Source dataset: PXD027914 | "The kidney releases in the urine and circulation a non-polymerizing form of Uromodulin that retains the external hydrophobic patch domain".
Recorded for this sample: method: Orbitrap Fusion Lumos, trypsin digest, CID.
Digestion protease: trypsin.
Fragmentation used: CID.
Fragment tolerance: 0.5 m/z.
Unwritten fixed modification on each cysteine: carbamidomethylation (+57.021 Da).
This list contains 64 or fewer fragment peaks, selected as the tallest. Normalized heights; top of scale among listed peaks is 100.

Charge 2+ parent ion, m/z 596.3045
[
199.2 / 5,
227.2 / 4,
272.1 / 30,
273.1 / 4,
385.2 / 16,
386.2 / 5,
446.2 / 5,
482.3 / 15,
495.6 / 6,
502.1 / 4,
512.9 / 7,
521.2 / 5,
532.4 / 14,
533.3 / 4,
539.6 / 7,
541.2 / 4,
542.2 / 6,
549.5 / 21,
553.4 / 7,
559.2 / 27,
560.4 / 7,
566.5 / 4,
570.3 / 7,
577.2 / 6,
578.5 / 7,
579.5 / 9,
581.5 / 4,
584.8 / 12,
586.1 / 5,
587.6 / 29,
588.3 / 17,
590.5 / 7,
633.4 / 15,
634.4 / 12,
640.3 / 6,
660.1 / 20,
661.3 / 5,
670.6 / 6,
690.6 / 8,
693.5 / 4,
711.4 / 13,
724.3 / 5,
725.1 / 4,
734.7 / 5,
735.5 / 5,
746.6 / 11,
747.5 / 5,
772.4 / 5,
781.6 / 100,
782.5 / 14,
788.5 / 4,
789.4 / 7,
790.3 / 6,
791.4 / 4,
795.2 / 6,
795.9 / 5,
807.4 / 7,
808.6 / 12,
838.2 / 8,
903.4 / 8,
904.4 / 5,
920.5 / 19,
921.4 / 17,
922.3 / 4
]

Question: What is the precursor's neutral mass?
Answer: 1190.594 Da; that is (m/z − 1.00728) times 2.

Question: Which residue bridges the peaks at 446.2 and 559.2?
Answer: The distance between the peaks is 113.0, which fits the residue mass of leucine or isoleucine (L/I), 113.1.

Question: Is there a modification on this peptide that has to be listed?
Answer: Negative.

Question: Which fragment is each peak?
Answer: 272.1: y2, 385.2: y3, 532.4: y4, 633.4: y5, 746.6: y6, 446.2: b4, 559.2: b5, 807.4: b7, 920.5: b8, 541.2: b5-H2O, 542.2: b5-NH3, 789.4: b7-H2O, 903.4: b8-NH3, 587.6: precursor-H2O 2+, 386.2: y3 iso1, 533.3: y4 iso1, 560.4: b5 iso1, 747.5: y6 iso1, 904.4: b8-NH3 iso1

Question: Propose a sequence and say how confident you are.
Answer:
  DSNELTFIPR [0.99]

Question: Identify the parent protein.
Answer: Immunoglobulin superfamily containing leucine-rich repeat protein (ISLR, O14498), residues 130 to 139.

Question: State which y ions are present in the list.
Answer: y2, y3, y4, y5 and y6.